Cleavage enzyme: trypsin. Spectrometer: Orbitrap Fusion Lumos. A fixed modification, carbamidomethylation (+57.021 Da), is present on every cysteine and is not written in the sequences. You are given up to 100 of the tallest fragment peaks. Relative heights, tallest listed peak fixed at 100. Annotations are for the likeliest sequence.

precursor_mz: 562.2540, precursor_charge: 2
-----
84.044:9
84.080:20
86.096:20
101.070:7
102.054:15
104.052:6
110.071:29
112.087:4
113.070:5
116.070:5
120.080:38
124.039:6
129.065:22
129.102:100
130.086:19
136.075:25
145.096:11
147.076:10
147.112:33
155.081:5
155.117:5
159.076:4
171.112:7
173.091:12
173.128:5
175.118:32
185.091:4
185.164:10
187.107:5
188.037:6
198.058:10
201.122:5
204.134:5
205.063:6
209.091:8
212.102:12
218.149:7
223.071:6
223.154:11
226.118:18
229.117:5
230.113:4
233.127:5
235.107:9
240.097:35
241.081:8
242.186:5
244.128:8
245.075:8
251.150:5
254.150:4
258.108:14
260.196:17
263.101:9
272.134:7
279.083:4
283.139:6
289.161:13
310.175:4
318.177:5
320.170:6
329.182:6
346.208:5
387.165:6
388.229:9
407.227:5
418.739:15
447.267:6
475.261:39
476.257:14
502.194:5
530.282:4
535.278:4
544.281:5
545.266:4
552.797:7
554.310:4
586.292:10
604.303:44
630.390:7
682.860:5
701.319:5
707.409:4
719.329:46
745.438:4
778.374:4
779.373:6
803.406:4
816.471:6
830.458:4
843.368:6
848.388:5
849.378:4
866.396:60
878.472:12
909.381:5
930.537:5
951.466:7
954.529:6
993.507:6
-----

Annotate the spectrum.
{"y1": 175.118, "y2": 289.161, "y3": 388.229, "y4": 475.261, "y5": 604.303, "y6": 719.329, "y7": 866.396, "b2": 258.108, "y2-17": 272.134, "y5-18": 586.292, "y6-18": 701.319, "y7-18": 848.388, "y7-17": 849.378, "b2-18": 240.097, "b2-17": 241.081, "b3-18": 387.165, "b4-18": 502.194, "a1": 102.054, "a2": 230.113, "immonium E-18": 84.044, "immonium Q": 101.070, "immonium R-17": 112.087, "immonium F": 120.080}

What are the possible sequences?
EQFDESVNR (99%)

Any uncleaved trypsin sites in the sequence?
None were missed.

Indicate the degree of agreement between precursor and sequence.
Computed m/z 562.2544, giving -0.6 ppm error.

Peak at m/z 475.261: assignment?
The ion y4 accounts for m/z 475.261: the last 4 residues (SVNR), charge 1+.

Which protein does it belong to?
histidine kinase (CTM46_06255, A0A2D3M6P6), residues 37 to 45; number of other genes with the same peptide: 11.